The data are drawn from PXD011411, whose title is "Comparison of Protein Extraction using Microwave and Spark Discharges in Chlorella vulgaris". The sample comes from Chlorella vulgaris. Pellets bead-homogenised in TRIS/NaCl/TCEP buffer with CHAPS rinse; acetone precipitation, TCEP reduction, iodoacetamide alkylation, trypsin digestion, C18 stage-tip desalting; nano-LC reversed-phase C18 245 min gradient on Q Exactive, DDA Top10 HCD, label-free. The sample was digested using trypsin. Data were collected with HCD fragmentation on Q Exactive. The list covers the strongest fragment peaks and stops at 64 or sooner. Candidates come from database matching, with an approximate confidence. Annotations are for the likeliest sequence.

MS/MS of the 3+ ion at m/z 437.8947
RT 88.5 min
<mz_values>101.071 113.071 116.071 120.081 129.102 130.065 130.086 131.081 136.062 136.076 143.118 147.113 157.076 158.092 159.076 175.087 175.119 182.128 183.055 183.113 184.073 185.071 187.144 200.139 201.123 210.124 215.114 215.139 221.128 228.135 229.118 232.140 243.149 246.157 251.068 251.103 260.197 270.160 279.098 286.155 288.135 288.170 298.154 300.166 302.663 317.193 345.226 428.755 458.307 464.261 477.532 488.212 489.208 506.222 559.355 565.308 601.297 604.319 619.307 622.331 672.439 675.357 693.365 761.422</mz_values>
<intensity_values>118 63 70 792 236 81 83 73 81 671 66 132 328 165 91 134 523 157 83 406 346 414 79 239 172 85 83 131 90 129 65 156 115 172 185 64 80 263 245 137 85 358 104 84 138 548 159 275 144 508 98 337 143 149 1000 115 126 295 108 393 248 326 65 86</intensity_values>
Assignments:
a1: 101.071
F immonium: 120.081
GT-CO internal: 131.081
Y immonium: 136.076
y1-NH3: 158.092
GT internal: 159.076
y1: 175.119
a2: 200.139
DL-CO internal: 201.123
b2-H2O: 210.124
b2: 228.135
DL internal: 229.118
y2: 246.157
YD-CO internal: 251.103
YD internal: 279.098
y3-NH3: 300.166
y6-H2O^2+: 302.663
y3: 317.193
y4: 464.261
b4-H2O: 488.212
b4: 506.222
y5: 565.308
b5-H2O: 601.297
y6-H2O: 604.319
b5: 619.307
y6: 622.331
y7-H2O: 675.357
y7: 693.365
Match: QVYDLAGTFAAR
Conf.: 0.99
Modifications: none; Chemical formula: C59H90N16O18; Precursor error: +0.3 ppm; Bonds covered: 9 of 11; Protein: Uncharacterized protein (D9Q98_001600, A0A9D4TUM8); Residues: 216-227; Organism: Chlorella vulgaris; Observed mass: 1310.662 Da; Order not fixed by the main ion series: Q1-V2, Y3-D4